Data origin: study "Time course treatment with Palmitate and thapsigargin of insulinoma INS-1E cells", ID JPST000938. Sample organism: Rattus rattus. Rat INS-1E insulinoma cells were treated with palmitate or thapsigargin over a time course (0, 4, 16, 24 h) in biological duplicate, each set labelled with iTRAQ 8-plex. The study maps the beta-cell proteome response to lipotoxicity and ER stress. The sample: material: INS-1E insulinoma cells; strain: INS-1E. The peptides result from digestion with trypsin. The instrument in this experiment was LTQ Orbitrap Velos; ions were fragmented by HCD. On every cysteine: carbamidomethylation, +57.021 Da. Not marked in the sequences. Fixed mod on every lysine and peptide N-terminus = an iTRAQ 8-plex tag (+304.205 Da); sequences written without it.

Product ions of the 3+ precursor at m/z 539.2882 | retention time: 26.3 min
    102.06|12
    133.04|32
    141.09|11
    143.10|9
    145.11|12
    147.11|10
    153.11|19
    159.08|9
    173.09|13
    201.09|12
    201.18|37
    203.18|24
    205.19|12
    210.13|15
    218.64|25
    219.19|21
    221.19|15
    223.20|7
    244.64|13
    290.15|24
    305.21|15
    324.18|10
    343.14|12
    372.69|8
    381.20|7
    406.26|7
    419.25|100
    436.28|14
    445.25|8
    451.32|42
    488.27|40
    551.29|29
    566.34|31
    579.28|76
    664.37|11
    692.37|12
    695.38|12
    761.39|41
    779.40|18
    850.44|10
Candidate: NCLSAAEDK (very strong)
Elemental formula: C53[13C]14H114N18[15N]2O23S; Precursor mass error: -4.3 ppm; Share of listed intensity explained: 57%; Bonds covered: 8 of 8; Measured neutral mass: 1614.843 Da; Residues whose order the peaks leave open: none
Fragment ions: {"imm(E)": 102.06, "imm(C(cam))": 133.04, "internal-SA": 159.08, "internal-AE-CO": 173.09, "internal-AE": 201.09, "cleaved tag": 305.21, "b1+": 419.25, "y1+": 451.32, "a2+": 551.29, "y2+": 566.34, "b2+": 579.28, "a3+": 664.37, "b3+": 692.37, "y3+": 695.38, "b4-H2O+": 761.39, "b4+": 779.40, "b5+": 850.44}